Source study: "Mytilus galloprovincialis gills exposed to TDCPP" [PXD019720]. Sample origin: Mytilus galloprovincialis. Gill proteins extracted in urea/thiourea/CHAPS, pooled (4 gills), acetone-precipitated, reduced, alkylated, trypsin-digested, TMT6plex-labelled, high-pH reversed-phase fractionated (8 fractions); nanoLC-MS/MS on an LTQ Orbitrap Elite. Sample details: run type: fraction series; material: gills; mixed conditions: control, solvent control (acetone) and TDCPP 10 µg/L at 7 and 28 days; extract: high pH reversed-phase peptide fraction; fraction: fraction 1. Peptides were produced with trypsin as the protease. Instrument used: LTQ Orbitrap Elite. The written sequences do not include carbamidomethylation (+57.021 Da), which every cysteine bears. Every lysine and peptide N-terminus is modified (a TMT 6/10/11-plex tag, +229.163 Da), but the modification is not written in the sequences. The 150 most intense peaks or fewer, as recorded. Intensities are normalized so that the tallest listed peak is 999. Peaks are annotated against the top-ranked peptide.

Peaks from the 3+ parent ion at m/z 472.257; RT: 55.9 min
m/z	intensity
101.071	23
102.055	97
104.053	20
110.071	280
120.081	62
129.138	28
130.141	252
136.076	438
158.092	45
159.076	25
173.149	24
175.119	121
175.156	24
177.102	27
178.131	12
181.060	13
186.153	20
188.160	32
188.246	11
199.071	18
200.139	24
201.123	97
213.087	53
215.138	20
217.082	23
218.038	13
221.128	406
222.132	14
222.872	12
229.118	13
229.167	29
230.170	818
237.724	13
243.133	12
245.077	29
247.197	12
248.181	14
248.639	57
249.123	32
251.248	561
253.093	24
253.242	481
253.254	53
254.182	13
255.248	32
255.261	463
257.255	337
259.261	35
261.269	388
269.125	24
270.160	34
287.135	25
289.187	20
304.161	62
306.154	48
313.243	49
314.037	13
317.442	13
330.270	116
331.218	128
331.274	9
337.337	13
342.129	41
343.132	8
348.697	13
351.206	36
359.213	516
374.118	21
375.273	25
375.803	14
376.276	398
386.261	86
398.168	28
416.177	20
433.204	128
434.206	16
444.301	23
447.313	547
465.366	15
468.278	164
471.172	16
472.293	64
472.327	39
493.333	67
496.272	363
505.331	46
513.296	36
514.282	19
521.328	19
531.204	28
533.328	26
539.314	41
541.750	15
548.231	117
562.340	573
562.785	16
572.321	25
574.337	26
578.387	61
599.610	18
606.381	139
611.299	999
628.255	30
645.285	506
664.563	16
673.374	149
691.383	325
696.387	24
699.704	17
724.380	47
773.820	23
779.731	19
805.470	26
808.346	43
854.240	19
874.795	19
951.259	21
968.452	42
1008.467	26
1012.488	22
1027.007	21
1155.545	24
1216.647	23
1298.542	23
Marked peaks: 376.276: y1, 447.313: y2, 562.340: y3, 691.383: y4, 359.213: b1, 496.272: b2, 248.639: b2^2, 611.299: b3, 306.154: b3^2, 724.380: b4, 968.452: b6, 673.374: y4-H2O, 331.218: a1, 468.278: a2, 696.387: a4, 102.055: imm(E), 110.071: imm(H), 230.170: tag ion, 129.138: reporter, 130.141: reporter
Candidate: EHDLEDAK [99%]
Modifications: only the fixed ones
Formula: C55[13C]8H101N13[15N]2O21
Calculated monoisotopic mass: 1413.7506 Da
Intensity explained: 47%
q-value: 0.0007
Source protein: Outer dynein arm-docking complex subunit 4 (MGAL_10B020476, A0A8B6DRX3)
Position in protein: 375-382
Order not fixed by the main ion series: none